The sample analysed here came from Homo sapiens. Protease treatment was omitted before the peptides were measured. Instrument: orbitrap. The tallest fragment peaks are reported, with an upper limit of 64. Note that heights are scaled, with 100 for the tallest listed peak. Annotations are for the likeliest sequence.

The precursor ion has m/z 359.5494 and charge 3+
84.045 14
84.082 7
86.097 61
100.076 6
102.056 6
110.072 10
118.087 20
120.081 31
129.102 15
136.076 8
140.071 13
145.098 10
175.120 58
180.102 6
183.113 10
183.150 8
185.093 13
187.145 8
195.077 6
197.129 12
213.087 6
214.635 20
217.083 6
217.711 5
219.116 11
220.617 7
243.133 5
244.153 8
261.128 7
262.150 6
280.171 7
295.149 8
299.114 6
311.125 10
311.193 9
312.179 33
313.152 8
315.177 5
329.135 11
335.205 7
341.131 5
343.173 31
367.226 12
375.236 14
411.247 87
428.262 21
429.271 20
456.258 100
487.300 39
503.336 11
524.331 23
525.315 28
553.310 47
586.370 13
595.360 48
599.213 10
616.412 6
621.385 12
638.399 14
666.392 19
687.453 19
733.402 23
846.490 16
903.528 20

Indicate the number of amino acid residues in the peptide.
It has 9 residues.

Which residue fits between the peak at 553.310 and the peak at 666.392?
The gap amounts to 113.082; the matching residue is leucine or isoleucine (L/I) at residue mass 113.084.

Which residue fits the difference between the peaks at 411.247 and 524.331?
Between the peaks lies a gap of 113.084, matching leucine or isoleucine (L/I), for which the residue mass is 113.084.

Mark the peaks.
m/z 175.120: y1 +R
m/z 312.179: y2 +H
m/z 411.247: y3 +V
m/z 524.331: y4 +I
m/z 621.385: y5 +P
m/z 311.193: y5 2+
m/z 343.173: b3 +GRE
m/z 456.258: b4 +I
m/z 553.310: b5 +P
m/z 666.392: b6 +I
m/z 295.149: y2-NH3
m/z 846.490: y7-NH3
m/z 315.177: a3
m/z 428.262: a4
m/z 525.315: a5
m/z 638.399: a6
m/z 243.133: int. EI
m/z 84.045: immonium E-H2O
m/z 86.097: immonium L/I
m/z 102.056: immonium E
m/z 110.072: immonium H

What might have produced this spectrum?
GREIPIVHR (0.99)

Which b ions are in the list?
b3, b4, b5 and b6.

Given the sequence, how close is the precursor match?
Calculation gives m/z 359.5490, hence an error of +1.2 ppm.

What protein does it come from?
Signal peptidase complex catalytic subunit SEC11A (SEC11A, P67812), residues 89 to 97.